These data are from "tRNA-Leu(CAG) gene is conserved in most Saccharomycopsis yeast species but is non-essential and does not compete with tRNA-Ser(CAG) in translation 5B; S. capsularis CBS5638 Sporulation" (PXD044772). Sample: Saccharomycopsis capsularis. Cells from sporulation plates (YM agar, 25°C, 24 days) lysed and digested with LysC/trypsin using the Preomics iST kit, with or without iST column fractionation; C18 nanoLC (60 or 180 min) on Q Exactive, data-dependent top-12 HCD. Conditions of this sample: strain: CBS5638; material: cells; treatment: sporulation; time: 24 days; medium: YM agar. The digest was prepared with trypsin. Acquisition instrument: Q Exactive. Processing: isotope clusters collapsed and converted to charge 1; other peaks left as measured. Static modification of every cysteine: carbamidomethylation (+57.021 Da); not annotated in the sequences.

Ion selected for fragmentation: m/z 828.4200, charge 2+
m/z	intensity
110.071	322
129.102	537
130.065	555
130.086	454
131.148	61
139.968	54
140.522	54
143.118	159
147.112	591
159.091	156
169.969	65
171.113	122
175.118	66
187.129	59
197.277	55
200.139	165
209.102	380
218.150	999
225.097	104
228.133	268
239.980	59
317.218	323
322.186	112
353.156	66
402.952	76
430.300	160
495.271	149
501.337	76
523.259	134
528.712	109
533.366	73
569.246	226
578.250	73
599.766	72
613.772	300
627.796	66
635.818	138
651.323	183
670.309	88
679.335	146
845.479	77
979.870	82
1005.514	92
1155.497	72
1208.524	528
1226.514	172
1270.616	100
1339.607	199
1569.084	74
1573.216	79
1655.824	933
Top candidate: GLGASHQCGWTALVAK
Confidence: confident, 99%
Next best: none in contention
Modifications: only the fixed ones | Intensity explained: 78% | Bond coverage: 12 of 15 | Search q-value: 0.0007 | Source protein: Mannosyl-oligosaccharide glucosidase (DASC09_063490, A0AAV5QVM8) | Residues: 887-902
Ions assigned:
mz,ion
110.071,imm. H
129.102,y1-18
130.086,y1-17
143.118,a2
147.112,y1
159.091,imm. W
171.113,b2
200.139,a3
218.150,y2
225.097,SH internal
228.133,b3
317.218,y3
353.156,SHQ internal
430.300,y4
501.337,y5
523.259,b6
569.246,b11-18^2
578.250,b11^2
613.772,b12^2
635.818,y11^2
651.323,b7
670.309,b13^2
679.335,y12^2
845.479,y8
1005.514,y9
1155.497,b11
1208.524,b12-18
1226.514,b12
1270.616,y11
1339.607,b13
1655.824,precursor